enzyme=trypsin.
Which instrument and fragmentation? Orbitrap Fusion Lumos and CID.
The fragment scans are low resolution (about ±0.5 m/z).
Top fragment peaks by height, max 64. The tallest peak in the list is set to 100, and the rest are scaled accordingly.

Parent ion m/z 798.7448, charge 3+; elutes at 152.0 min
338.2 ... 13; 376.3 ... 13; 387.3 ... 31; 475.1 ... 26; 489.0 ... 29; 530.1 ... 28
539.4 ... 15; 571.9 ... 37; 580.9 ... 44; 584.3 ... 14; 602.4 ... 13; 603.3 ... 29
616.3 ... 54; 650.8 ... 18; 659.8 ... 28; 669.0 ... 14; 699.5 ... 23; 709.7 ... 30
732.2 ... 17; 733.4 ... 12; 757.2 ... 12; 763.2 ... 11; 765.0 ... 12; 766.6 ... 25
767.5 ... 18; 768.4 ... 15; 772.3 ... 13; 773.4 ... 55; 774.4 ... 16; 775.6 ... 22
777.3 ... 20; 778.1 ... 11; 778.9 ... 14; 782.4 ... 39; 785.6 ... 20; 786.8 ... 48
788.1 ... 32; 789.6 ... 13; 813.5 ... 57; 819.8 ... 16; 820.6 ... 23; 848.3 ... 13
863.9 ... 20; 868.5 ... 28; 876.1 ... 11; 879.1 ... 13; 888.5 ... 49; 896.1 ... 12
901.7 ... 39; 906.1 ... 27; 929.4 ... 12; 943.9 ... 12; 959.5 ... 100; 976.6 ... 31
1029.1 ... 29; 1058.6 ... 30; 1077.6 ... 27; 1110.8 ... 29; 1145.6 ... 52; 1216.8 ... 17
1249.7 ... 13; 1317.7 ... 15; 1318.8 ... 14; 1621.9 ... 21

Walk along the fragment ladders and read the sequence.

The neutral mass is 2393.213 Da for the 3+ precursor at m/z 798.7448.

The y ladder begins at 19.018 (water plus a proton) and is read from the C-terminus:
y2 338.2: +319.2 = perhaps R + Y (order unknown)
y3 475.1: +136.9 = H
y4 603.3: +128.2 = Q
y6 773.4: +170.1 = perhaps A + V, or G + L/I (order unknown)
y7 888.5: +115.1 = D
y8 959.5: +71.0 = A
y9 1058.6: +99.1 = V
y10 1145.6: +87.0 = S
y11 1216.8: +71.2 = A
y12 1317.7: +100.9 = T
Gap from the last y ion to MH+: 1076.5 = an open gap

The b-ion series, read from the N-terminus, with a start of 1.007 (one proton):
b? 584.3: +583.3 = an open gap
b? 699.5: +115.2 = D
b? 813.5: +114.0 = N
b? 976.6: +163.1 = Y
b? 1077.6: +101.0 = T
b? 1249.7: +172.1 = perhaps A + T, or D + G (order unknown)
b? 1621.9: +372.2 = tentatively W + W

From these steps alone: [583.3 Da]DNYTTASVAD[170.1 Da]QH[319.2 Da].

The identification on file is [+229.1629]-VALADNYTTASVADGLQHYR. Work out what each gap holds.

583.3 Da is [+229.1629]-VALA, whose residues add up to 583.390.
170.1 Da is GL, whose residues add up to 170.106.
319.2 Da is YR, whose residues add up to 319.164.
Total: 2393.218 Da calculated, 2393.213 Da from the precursor.

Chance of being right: 99%
Annotation: y8 (959.5); b6 (813.5); y6 (773.4); b10-H2O^2 (616.3); y10 (1145.6); y7 (888.5); y14-H2O^2 (782.4); b7 (976.6); y6^2 (387.3); y9 (1058.6); b18^2 (1029.1); y4 (603.3); b19^2 (1110.8); y16^2 (906.1); b8 (1077.6); y3 (475.1); b5 (699.5); b14 (1621.9); y11 (1216.8); y6 M+1 (774.4); y12 (1317.7); b4 (584.3); b11^2 (669.0); y12 M+1 (1318.8); b10 (1249.7); y2 (338.2); y15^2 (848.3)